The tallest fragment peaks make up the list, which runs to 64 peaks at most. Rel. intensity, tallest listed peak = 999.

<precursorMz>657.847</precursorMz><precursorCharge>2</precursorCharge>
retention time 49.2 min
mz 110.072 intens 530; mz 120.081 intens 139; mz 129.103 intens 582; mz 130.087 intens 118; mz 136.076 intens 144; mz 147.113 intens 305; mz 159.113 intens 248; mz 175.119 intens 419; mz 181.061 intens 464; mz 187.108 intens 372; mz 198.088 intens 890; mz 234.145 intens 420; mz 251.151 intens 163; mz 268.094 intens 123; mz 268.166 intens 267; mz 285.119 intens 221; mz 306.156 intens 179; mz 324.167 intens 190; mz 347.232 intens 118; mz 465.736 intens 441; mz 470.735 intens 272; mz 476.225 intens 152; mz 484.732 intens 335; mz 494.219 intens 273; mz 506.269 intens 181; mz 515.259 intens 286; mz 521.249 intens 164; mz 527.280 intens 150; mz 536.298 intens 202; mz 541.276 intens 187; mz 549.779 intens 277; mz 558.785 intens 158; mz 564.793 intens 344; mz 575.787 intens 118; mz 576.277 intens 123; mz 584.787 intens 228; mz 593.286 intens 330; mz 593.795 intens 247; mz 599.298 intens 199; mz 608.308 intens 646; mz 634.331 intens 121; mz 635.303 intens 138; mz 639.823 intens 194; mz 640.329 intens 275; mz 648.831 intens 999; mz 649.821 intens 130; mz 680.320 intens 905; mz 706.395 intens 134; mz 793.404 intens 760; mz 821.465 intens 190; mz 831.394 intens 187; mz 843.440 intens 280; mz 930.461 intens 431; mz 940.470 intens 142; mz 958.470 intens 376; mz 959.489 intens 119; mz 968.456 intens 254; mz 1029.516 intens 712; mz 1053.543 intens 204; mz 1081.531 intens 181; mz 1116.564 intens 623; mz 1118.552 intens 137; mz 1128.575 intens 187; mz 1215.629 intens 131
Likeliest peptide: VSVADHSLHLSK plus a sodium ion in place of a proton (+21.982 Da), site not determined
How sure: probable, 90%
Source protein: Peroxiredoxin-4 (PRDX4, Q13162)
Precursor neutral mass: 1313.679 Da
Fragment ions:
110.072 H immonium
129.103 y1-H2O
130.087 y1-NH3
147.113 y1
159.113 a2
187.108 b2
234.145 y2
251.151 internal LH
268.166 b3-H2O
347.232 y3
470.735 y8-H2O^2+
484.732 b9^2+
494.219 b5
515.259 y9^2+
541.276 b10^2+
564.793 y10^2+
575.787 b11-H2O^2+
584.787 b11^2+
599.298 y11-H2O^2+
608.308 y11^2+
648.831 prec-H2O^2+
821.465 y7
831.394 b8
940.470 y8-H2O
958.470 y8
968.456 b9
1029.516 y9
1053.543 a10
1081.531 b10
1128.575 y10
1215.629 y11

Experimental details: The sample was obtained from Homo sapiens. The sample: material: anti-Flag immunoprecipitate from whole-cell lysate; extract: Flag affinity pull-down, SDS-PAGE gel bands. Protein cleavage by trypsin. Instrument and fragmentation method: Q Exactive HF, HCD.